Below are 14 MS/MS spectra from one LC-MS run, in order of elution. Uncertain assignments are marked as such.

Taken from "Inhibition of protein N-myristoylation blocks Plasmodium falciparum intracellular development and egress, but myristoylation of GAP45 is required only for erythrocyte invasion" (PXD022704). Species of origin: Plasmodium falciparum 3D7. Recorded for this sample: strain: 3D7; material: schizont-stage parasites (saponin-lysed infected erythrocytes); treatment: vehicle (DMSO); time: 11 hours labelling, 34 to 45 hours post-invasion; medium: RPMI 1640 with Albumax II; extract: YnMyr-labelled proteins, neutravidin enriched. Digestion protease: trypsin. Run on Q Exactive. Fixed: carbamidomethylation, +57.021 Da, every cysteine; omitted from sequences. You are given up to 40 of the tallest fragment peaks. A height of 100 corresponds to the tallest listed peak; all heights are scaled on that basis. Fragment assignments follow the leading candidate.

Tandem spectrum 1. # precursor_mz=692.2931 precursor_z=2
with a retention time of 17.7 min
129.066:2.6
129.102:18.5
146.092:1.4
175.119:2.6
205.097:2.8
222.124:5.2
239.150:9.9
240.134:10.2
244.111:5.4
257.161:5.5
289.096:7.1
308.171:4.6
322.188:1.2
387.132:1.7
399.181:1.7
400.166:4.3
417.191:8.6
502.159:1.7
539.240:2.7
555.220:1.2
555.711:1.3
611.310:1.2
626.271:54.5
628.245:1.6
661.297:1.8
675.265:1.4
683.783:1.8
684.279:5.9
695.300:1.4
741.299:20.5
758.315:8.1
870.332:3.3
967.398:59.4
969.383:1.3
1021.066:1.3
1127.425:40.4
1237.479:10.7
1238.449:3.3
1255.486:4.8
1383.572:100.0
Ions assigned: 175.119 = y1; 239.150 = b2-H2O; 240.134 = b2-NH3; 257.161 = b2; 289.096 = int(QC); 322.188 = y2; 387.132 = int(CPE); 399.181 = b3-H2O; 400.166 = b3-NH3; 417.191 = b3; 502.159 = int(CPEN(deam)); 539.240 = y4; 626.271 = y5; 628.245 = y10^2; 683.783 = parent-NH3^2; 741.299 = y6; 758.315 = b6; 967.398 = y8; 1127.425 = y9; 1237.479 = y10-H2O; 1238.449 = y10-NH3; 1255.486 = y10; 1383.572 = parent
Potential peptides:
1) KQCPEN(deam)SGCFR, probability 99%
Precursor mass error: +0.7 ppm
From protein: Merozoite surface protein 1 (MSP1, Q8I0U8)
Position in protein: 1616-1626
Residues the ladder does not order: P4-E5, G8-C9

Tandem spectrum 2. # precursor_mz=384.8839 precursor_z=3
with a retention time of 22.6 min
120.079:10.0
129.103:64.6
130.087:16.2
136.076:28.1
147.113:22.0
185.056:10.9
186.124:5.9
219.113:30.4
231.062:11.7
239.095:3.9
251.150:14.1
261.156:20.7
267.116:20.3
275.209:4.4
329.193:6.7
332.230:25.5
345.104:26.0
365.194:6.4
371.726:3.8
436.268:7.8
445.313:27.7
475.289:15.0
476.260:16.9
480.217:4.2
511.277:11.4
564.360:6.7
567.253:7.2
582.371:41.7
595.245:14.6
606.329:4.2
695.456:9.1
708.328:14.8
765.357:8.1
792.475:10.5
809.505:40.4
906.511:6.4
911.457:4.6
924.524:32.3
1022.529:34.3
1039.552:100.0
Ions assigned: 129.103 = y1-H2O; 130.087 = y1-NH3; 147.113 = y1; 186.124 = int(GK); 231.062 = int(N(deam)D); 251.150 = int(LH); 275.209 = y2; 332.230 = y3; 345.104 = int(N(deam)DN); 365.194 = int(NLH); 436.268 = int(HLGK); 445.313 = y4; 480.217 = int(DNLH); 511.277 = y9-H2O^2; 582.371 = y5; 695.456 = y6; 708.328 = b6; 792.475 = y7-NH3; 809.505 = y7; 906.511 = y8-H2O; 924.524 = y8; 1022.529 = y9-NH3; 1039.552 = y9
Potential peptides:
1) LN(deam)DNLHLGKK, probability 95%
Precursor mass error: -0.0 ppm
From protein: Merozoite surface protein 1 (MSP1, Q8I0U8)
Position in protein: 1182-1191
Residues the ladder does not order: none

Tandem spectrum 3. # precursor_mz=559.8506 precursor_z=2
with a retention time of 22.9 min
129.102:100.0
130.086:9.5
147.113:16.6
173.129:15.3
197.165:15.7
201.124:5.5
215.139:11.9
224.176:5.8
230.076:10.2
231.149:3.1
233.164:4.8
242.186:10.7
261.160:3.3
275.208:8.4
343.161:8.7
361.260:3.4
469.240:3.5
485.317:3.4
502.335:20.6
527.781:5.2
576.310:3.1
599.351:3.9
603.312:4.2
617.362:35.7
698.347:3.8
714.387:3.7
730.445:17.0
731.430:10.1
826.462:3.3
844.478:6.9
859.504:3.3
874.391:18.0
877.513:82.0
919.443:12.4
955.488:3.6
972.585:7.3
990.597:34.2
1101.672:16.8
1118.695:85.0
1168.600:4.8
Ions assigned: 129.102 = y1-H2O; 130.086 = y1-NH3; 147.113 = y1; 224.176 = b2-H2O; 230.076 = int(N(deam)N); 233.164 = int(IF-CO); 242.186 = b2; 261.160 = int(IF); 275.208 = y2; 343.161 = int(IN(deam)N); 361.260 = a3; 502.335 = b4; 599.351 = b5-H2O; 617.362 = b5; 714.387 = b6-NH3; 730.445 = y6; 877.513 = y7; 972.585 = b8; 990.597 = y8; 1118.695 = parent
Potential peptides:
1) KIFIN(deam)NIKK, probability 95%
Precursor mass error: +0.6 ppm
From protein: Merozoite surface protein 1 (MSP1, Q8I0U8)
Position in protein: 471-479
Residues the ladder does not order: N6-I7

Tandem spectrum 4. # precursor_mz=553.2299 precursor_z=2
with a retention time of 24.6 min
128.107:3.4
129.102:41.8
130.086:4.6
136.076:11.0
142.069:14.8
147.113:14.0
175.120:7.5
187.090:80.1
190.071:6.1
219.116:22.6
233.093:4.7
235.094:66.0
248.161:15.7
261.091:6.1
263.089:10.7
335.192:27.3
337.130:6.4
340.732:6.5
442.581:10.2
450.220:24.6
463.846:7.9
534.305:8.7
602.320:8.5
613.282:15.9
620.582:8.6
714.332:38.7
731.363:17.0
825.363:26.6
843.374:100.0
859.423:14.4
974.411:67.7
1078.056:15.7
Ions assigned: 129.102 = y1-H2O; 130.086 = y1-NH3; 136.076 = Imm-Y; 147.113 = y1; 233.093 = int(ME-CO); 235.094 = a2; 248.161 = y2; 261.091 = int(ME); 263.089 = b2; 335.192 = y3; 450.220 = y4; 613.282 = y5; 714.332 = y6; 825.363 = y7-H2O; 843.374 = y7; 974.411 = y8
Potential peptides:
1) MMETYN(deam)STK, probability 99%
Precursor mass error: -1.4 ppm
From protein: Acyl-CoA synthetase (PF3D7_0731600, Q8I6Z1)
Position in protein: 670-678
Residues the ladder does not order: none

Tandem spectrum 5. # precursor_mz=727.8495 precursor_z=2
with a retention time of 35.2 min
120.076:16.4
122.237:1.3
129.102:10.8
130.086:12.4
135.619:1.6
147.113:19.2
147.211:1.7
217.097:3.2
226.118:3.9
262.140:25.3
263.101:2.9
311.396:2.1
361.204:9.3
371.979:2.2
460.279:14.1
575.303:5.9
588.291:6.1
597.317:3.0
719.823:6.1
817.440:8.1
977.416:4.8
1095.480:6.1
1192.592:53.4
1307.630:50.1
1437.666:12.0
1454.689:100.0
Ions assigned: 129.102 = y1-H2O; 130.086 = y1-NH3; 147.113 = y1; 262.140 = y2; 263.101 = b2; 361.204 = y3; 460.279 = y4; 575.303 = y5; 588.291 = y10-NH3^2; 817.440 = y7; 977.416 = b8-H2O; 1192.592 = y10; 1307.630 = y11; 1454.689 = parent
Potential peptides:
1) FN(deam)NNFNKDVVDK, probability 98%
Precursor mass error: +0.5 ppm
From protein: Merozoite surface protein 1 (MSP1, Q8I0U8)
Position in protein: 521-532
Residues the ladder does not order: N3-F5, N6-K7

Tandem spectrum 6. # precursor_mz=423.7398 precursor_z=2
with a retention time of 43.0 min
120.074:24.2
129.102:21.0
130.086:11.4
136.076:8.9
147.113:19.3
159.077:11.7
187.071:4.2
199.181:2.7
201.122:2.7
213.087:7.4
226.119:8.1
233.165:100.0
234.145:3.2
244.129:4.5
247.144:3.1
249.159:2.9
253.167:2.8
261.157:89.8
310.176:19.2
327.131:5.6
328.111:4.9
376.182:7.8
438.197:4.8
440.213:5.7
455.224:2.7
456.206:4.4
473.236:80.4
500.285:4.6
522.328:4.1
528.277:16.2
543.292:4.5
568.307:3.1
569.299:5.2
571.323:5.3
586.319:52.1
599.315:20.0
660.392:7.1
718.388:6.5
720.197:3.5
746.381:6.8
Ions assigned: 129.102 = y1-H2O; 130.086 = y1-NH3; 147.113 = y1; 233.165 = a2; 244.129 = y2-H2O; 261.157 = b2; 327.131 = int(PNN(deam)); 376.182 = y3; 440.213 = int(LPNN(deam)); 455.224 = y4-H2O; 456.206 = y4-NH3; 473.236 = y4; 568.307 = b5-NH3; 586.319 = y5
Potential peptides:
1) FLLPNN(deam)K, probability 80%
2) FLLPN(deam)NK, probability 20%
Same sequence; the site is what is uncertain.

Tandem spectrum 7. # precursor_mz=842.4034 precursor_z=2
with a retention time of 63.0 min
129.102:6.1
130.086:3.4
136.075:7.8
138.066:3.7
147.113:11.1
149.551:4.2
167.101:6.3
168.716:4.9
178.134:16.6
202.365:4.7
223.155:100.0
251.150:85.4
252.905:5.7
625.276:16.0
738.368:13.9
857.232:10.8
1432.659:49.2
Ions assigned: 129.102 = y1-H2O; 130.086 = y1-NH3; 136.075 = Imm-Y; 147.113 = y1; 223.155 = a2; 251.150 = b2; 625.276 = y5; 738.368 = y6; 1432.659 = y12
Potential peptides:
1) HISSDEYIIEDSFK via the M+1 peak, probability 85%
From protein: Merozoite surface protein 1 (mspI, A3E7H4)
Position in protein: 74-87
Residues the ladder does not order: H1-I2, S3-I8, E10-F13

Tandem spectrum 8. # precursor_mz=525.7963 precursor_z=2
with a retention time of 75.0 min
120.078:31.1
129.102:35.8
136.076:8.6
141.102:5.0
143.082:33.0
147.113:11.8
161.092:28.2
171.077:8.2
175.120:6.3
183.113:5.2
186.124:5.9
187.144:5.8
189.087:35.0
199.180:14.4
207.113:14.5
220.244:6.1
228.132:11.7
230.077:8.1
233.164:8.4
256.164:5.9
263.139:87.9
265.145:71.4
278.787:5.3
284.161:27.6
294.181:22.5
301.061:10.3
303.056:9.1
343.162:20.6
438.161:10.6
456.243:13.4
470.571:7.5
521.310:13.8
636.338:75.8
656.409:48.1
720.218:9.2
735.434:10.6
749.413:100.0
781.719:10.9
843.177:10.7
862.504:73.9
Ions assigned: 129.102 = y1-H2O; 147.113 = y1; 161.092 = a2; 171.077 = b2-H2O; 189.087 = b2; 228.132 = int(NL); 230.077 = int(N(deam)N); 284.161 = b3-H2O; 294.181 = y2; 343.162 = int(LN(deam)N); 456.243 = int(LLN(deam)N); 521.310 = y4; 636.338 = y5; 749.413 = y6; 862.504 = y7
Potential peptides:
1) STLLN(deam)NLFK, probability 95%
Precursor mass error: +2.2 ppm
From protein: Protein SEY1 homolog (SEY1, Q8ILT5)
Position in protein: 51-59
Residues the ladder does not order: S1-T2, N6-L7

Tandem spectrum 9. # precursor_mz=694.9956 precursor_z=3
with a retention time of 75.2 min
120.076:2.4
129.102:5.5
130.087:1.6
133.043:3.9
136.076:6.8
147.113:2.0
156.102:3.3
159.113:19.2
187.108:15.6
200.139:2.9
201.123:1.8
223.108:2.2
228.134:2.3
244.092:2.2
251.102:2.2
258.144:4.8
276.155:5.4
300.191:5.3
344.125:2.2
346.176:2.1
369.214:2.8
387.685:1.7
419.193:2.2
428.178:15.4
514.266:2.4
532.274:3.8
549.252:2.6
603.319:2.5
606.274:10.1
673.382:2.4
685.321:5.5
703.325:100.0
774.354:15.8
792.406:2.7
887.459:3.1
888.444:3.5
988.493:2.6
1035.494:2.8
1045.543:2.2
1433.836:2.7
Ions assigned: 129.102 = y1-H2O; 130.087 = y1-NH3; 133.043 = Imm-C(cam); 136.076 = Imm-Y; 147.113 = y1; 159.113 = a2; 187.108 = b2; 201.123 = int(LS); 223.108 = int(SY-CO); 244.092 = int(DQ); 251.102 = int(SY); 258.144 = y2-H2O; 276.155 = y2; 300.191 = b3; 369.214 = b4-H2O; 387.685 = y8^2; 428.178 = int(PGGTD); 532.274 = b5-H2O; 549.252 = y5; 606.274 = y6; 685.321 = y7-H2O; 703.325 = y7; 774.354 = y8; 792.406 = b7; 1035.494 = b9
Potential peptides:
1) SVLSYLEDQCLAPGGTDEK via the M+1 peak, probability 99%
From protein: Myosin-A (MyoA, Q8IDR3)
Position in protein: 537-555
Residues the ladder does not order: S1-V2, S4-E7, D8-Q9, C10-L11, G15-D17

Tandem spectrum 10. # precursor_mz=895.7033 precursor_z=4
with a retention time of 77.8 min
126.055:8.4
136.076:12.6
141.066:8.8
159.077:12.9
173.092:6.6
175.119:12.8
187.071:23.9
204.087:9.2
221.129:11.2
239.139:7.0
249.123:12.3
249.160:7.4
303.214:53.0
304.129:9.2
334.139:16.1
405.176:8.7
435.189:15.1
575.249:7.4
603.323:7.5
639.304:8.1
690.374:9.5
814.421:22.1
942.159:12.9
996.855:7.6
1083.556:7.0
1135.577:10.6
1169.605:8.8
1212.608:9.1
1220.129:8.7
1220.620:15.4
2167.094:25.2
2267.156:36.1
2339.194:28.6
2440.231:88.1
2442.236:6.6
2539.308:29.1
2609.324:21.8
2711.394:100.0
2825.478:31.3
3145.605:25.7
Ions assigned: 136.076 = Imm-Y; 159.077 = a2; 173.092 = int(TA); 175.119 = y1; 187.071 = b2; 221.129 = int(FT-CO); 249.123 = int(FT); 303.214 = y2; 334.139 = b3; 435.189 = b4; 575.249 = b6-H2O; 690.374 = y12^2; 942.159 = y26^3; 1169.605 = y10; 1220.620 = y22^2; 2167.094 = y19; 2339.194 = y21; 2440.231 = y22; 2539.308 = y23; 2711.394 = y25; 3145.605 = y29
Potential peptides:
1) GEFTGTYITAVTATSNEIKESPLHGTQNTIN(deam)KR, probability 85%
Precursor mass error: -0.3 ppm
From protein: Avidin (AVD, P02701)
Position in protein: 51-83
Residues the ladder does not order: G1-E2, G5-Y7, T9-A10, A13-T14, S15-S21, P22-L23, H24-N31

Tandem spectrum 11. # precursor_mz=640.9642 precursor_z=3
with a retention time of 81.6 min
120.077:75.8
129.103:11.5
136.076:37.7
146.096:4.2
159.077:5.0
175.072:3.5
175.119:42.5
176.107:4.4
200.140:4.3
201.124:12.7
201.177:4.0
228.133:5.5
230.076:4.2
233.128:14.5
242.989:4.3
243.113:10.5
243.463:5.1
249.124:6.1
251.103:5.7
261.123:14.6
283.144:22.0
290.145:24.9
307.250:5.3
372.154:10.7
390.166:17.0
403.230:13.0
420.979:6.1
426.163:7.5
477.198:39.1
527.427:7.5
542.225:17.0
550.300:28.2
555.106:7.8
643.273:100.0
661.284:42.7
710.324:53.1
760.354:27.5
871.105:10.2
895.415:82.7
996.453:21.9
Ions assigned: 146.096 = a1; 159.077 = int(TG); 175.119 = y1; 201.124 = int(TV); 233.128 = a2; 243.113 = b2-H2O; 249.124 = int(FT); 261.123 = b2; 290.145 = y2; 372.154 = b3-H2O; 390.166 = b3; 403.230 = y3; 477.198 = b4; 550.300 = y4; 661.284 = b6-H2O; 710.324 = y5; 760.354 = b7-H2O; 895.415 = y7; 996.453 = y8
Potential peptides:
1) (+26)-FSESTTVFTGQCFIDR, probability 90%
Precursor mass error: -0.8 ppm
From protein: Avidin (AVD, P02701)
Position in protein: 96-111
Residues the ladder does not order: F1-S2, T5-F8, G10-Q11

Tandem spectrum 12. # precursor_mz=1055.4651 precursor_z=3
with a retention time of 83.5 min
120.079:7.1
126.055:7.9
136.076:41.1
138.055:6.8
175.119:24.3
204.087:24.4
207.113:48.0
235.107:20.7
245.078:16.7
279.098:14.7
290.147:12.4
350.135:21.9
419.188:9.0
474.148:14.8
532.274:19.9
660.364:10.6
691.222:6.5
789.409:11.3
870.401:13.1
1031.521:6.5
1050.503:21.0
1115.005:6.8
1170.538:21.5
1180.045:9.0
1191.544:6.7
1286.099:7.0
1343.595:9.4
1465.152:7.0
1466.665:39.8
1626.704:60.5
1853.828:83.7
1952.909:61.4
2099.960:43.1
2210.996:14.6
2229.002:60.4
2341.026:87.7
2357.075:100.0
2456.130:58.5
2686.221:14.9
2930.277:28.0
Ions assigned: 120.079 = Imm-F; 136.076 = Imm-Y; 175.119 = y1; 207.113 = a2; 235.107 = b2; 245.078 = int(DE); 279.098 = int(YD); 290.147 = y2; 350.135 = b3; 419.188 = y3; 474.148 = int(DEND); 532.274 = y4; 660.364 = y5; 691.222 = b6-NH3; 789.409 = y6; 870.401 = y14^2; 1031.521 = y8; 1050.503 = y17^2; 1115.005 = y18^2; 1170.538 = y19-NH3^2; 1191.544 = y9; 1286.099 = y21^2; 1465.152 = y24^2; 1466.665 = y12; 1626.704 = y13; 1853.828 = y15; 1952.909 = y16; 2099.960 = y17; 2210.996 = y18-H2O; 2229.002 = y18; 2357.075 = y19; 2456.130 = y20
Potential peptides:
1) AYDENDVQEFVNLCSSTCEIEKLEDR via the M+1 peak, probability 90%
2) AYDEN(deam)DVQEFVNLCSSTCEIEKLEDR, probability 10%
A deamidated peptide is hard to tell from a heavier isotope of the unmodified one.
From protein: Armadillo-domain containing rhoptry protein (PF3D7_0414900, C0H4A5)
Position in protein: 45-70
Residues the ladder does not order: A1-Y2, E4-N5, S15-T17, E19-I20

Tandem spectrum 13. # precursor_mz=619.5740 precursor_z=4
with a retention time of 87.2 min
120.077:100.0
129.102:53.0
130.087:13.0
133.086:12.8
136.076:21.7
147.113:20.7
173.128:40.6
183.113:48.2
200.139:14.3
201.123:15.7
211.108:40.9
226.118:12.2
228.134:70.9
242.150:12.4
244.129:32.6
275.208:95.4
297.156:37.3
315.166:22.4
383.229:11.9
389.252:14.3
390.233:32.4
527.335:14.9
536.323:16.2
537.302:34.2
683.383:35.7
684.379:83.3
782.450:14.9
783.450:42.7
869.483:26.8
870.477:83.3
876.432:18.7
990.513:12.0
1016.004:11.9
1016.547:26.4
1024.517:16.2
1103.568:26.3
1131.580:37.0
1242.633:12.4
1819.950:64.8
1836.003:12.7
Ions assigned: 129.102 = y1-H2O; 130.087 = y1-NH3; 147.113 = y1; 173.128 = int(SL-CO); 183.113 = int(SL-H2O); 200.139 = a2; 201.123 = int(SL); 211.108 = b2-NH3; 228.134 = b2; 242.150 = int(LQ); 275.208 = y2; 297.156 = b3-H2O; 315.166 = b3; 389.252 = y3; 536.323 = y4; 683.383 = y5; 782.450 = y6; 869.483 = y7; 1016.004 = y17-NH3^2; 1016.547 = y8; 1024.517 = y17^2; 1103.568 = b10; 1131.580 = y9; 1242.633 = y10-NH3; 1819.950 = y15
Potential peptides:
1) LNSLNNPHNVLQN(deam)FSVFFNKK, probability 70%
2) LNSLNNPHNVLQNFSVFFN(deam)KK, probability 30%
Same sequence; the site is what is uncertain.
From protein: Merozoite surface protein 1 (MSP1, Q8I0U8)
Position in protein: 1096-1116

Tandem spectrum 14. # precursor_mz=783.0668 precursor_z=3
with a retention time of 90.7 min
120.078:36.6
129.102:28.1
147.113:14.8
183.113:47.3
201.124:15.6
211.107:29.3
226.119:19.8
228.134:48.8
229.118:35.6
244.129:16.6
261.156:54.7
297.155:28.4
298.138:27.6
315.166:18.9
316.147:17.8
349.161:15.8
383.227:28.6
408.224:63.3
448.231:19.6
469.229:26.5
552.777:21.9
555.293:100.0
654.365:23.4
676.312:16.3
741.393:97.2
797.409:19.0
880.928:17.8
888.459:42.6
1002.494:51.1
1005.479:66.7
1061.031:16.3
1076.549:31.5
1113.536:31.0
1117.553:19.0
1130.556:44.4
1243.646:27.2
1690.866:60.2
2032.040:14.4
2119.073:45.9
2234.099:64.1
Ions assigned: 120.078 = Imm-F; 129.102 = y1-H2O; 147.113 = y1; 183.113 = int(SL-H2O); 201.124 = int(SL); 211.107 = b2-NH3; 228.134 = b2; 244.129 = y2-NH3; 261.156 = y2; 297.155 = b3-H2O; 298.138 = b3-NH3; 315.166 = b3; 349.161 = int(PHN); 408.224 = y3; 448.231 = int(PHNV); 552.777 = b10^2; 555.293 = y4; 654.365 = y5; 741.393 = y6; 797.409 = y13^2; 888.459 = y7; 1002.494 = y8; 1005.479 = b9; 1113.536 = y9-NH3; 1117.553 = y19^2; 1130.556 = y9; 1243.646 = y10; 1690.866 = y14; 2234.099 = y19
Potential peptides:
1) LNSLNN(deam)PHNVLQNFSVFFNK, probability 55%
2) LNSLN(deam)NPHNVLQNFSVFFNK, probability 40%
Same sequence; the site is what is uncertain.
From protein: Merozoite surface protein 1 (MSP1, Q8I0U8)
Position in protein: 1096-1115